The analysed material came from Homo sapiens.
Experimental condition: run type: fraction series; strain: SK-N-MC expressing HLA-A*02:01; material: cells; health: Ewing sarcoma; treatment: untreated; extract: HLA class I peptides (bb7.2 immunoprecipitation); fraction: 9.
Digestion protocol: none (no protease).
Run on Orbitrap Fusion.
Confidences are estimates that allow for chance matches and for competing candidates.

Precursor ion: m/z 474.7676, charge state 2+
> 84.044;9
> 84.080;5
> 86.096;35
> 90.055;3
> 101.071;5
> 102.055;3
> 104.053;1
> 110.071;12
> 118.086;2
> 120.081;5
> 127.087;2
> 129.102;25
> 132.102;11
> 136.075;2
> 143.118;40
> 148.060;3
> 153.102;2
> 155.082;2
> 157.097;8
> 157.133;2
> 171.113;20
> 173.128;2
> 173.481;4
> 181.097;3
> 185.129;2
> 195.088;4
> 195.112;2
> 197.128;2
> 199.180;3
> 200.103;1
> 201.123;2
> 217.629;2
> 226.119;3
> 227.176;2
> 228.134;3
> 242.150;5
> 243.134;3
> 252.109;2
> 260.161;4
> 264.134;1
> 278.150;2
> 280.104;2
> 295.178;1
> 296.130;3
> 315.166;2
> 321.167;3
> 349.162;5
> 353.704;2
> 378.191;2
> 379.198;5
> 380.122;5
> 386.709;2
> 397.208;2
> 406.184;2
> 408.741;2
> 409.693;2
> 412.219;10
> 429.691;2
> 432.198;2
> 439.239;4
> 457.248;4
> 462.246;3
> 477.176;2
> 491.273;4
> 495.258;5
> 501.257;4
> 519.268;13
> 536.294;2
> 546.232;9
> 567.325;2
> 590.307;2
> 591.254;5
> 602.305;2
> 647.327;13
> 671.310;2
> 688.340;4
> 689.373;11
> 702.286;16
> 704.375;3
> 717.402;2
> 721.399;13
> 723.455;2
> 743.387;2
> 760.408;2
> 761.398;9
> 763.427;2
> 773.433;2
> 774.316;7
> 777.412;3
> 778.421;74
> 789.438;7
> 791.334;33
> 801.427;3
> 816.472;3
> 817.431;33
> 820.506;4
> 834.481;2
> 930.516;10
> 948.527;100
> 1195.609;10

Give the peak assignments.
132.102 y1, 260.161 y2, 567.325 y5, 721.399 y7, 778.421 y8, 171.113 b2, 228.134 b3, 519.268 b6, 689.373 b8, 817.431 b9, 242.150 y2-H2O, 243.134 y2-NH3, 704.375 y7-NH3, 761.398 y8-NH3, 153.102 b2-H2O, 501.257 b6-H2O, 143.118 a2, 491.273 a6, 789.438 a9, 948.527 precursor, 252.109 internal-GHG, 349.162 internal-GPGH, 462.246 internal-PGHGI, 590.307 internal-PGHGIQ, 84.044 immonium Q-NH3, 86.096 immonium L/I, 101.071 immonium Q, 110.071 immonium H

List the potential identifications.
AVGPGHGIQL
Chance of being right: 0.99
Lower-ranked matches: none in contention